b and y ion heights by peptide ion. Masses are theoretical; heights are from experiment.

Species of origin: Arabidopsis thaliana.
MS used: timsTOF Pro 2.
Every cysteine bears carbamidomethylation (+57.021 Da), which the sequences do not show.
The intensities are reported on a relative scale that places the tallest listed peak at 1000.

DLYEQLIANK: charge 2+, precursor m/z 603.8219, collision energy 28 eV
(229.118 1000) b2
(332.193 633) y3
(445.277 340) y4
(521.224 700) b4
(558.361 367) y5
(686.420 753) y6
(762.367 133) b6
(815.462 840) y7
(875.451 373) b7
(978.525 560) y8

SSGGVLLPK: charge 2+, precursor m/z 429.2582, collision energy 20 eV
(357.250 1000) y3
(470.334 843) y4
(569.402 530) y5
(626.424 761) y6
(683.445 948) y7
(770.477 746) y8

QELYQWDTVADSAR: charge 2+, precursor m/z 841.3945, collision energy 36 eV
(371.193 1000) b3
(448.215 240) y4
(519.252 599) y5
(534.256 525) b4
(662.314 428) b5
(719.368 493) y7
(834.395 120) y8
(848.394 378) b6
(1020.474 207) y9
(1148.533 470) y10
(1311.596 456) y11
(1424.680 272) y12

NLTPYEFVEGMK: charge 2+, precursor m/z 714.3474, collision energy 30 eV
(710.354 893) y6
(839.397 411) y7
(1002.460 500) y8
(1099.513 1000) y9
(1200.561 250) y10

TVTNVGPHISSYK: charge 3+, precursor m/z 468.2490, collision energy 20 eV
(444.732 152) y8²⁺
(484.240 253) y4
(572.304 43) b6
(597.324 296) y5
(601.812 1000) y11²⁺
(734.383 231) y6
(888.457 296) y8
(987.526 249) y9